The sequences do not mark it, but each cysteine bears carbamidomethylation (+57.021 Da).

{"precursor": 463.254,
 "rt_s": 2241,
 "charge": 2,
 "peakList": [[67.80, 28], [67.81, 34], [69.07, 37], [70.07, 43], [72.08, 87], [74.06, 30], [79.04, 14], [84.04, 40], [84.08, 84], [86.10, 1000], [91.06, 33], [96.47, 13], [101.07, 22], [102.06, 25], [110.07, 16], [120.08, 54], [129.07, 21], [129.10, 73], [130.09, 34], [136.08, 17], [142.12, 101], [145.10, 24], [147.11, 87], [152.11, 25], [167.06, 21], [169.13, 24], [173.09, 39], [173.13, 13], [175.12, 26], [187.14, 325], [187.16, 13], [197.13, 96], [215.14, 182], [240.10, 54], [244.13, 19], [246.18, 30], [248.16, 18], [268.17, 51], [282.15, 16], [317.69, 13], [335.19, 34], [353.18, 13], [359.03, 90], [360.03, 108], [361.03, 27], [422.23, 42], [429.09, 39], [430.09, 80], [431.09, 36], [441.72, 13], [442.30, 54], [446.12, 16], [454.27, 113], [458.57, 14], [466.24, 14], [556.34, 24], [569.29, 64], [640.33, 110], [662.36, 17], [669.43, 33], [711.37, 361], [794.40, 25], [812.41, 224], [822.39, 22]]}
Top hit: ITAAFSSTK
Confidence in the match: high
Other candidates: none
Modified residues: none
Calculated monoisotopic mass: 924.4916 Da
Intensity explained: 67%
Backbone bonds with an ion: 8 of 8
From protein: Lam-3 (WBGene00109058, A0A2A6BM23)
Location: 1678-1686
Precursor neutral mass: 924.493 Da
Residues the ladder does not order: none
Interpreted peaks: 74.06 is imm(T) | 84.08 is imm(K-NH3) | 86.10 is imm(L/I) | 120.08 is imm(F) | 129.10 is y1-H2O | 130.09 is y1-NH3 | 145.10 is internal TA-CO | 147.11 is y1 | 173.09 is internal TA | 187.14 is a2 | 197.13 is b2-H2O | 215.14 is b2 | 244.13 is internal TAA | 248.16 is y2 | 268.17 is b3-H2O | 335.19 is y3 | 422.23 is y4 | 569.29 is y5 | 640.33 is y6 | 711.37 is y7 | 794.40 is y8-H2O | 812.41 is y8

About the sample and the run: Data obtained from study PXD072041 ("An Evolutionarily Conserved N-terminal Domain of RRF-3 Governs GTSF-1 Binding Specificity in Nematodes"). Species in the dataset: Caenorhabditis briggsae and Pristionchus pacificus. Experimental condition: material: whole animals (gravid adults); genotype: wild type; treatment: IgG control (rabbit IgG); time: adult; extract: immunoprecipitation. The protease here was trypsin. Instrument and fragmentation method: Q Exactive Plus, HCD.